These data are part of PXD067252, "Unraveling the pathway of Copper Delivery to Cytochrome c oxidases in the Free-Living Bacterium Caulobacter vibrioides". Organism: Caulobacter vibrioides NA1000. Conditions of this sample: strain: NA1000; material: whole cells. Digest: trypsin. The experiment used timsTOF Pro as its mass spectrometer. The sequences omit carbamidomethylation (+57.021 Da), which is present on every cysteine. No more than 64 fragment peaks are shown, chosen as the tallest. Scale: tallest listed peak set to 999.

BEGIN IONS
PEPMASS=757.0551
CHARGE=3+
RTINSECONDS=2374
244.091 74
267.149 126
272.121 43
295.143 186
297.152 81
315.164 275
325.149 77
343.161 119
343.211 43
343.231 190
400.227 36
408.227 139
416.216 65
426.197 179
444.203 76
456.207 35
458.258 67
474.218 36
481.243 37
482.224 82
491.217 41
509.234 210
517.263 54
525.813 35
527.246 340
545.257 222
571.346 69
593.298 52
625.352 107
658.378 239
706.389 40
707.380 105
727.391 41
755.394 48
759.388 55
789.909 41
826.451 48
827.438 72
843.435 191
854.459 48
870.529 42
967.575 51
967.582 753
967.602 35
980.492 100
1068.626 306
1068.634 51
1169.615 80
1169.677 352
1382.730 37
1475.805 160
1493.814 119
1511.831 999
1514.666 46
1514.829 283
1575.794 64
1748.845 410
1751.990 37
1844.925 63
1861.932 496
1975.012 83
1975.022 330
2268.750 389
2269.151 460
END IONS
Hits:
  FFILGDGHLAAFHGGETVGPAR - highly likely, 90%
Chemical formula: C105H153N29O28 | Calculated monoisotopic mass: 2268.1440 Da | Mass error: -0.2 ppm | Bonds covered: 8 of 21 | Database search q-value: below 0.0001 | From protein: FtsZ-localized protein C (fzlC, A0A0H3C3S1) | Position in protein: 288-309 | Precursor neutral mass: 2268.143 Da | Stretches of unproven order: G5-H8, L9-F12, G14-V18, P20-R22
Fragment annotation: 267.149 (a2), 295.143 (b2), 343.211 (y3), 400.227 (y4), 408.227 (b3), 843.435 (y9), 980.492 (y10), 1382.730 (y14), 1748.845 (y18), 1844.925 (y19-NH3), 1861.932 (y19), 1975.012 (y20), 2269.151 (precursor)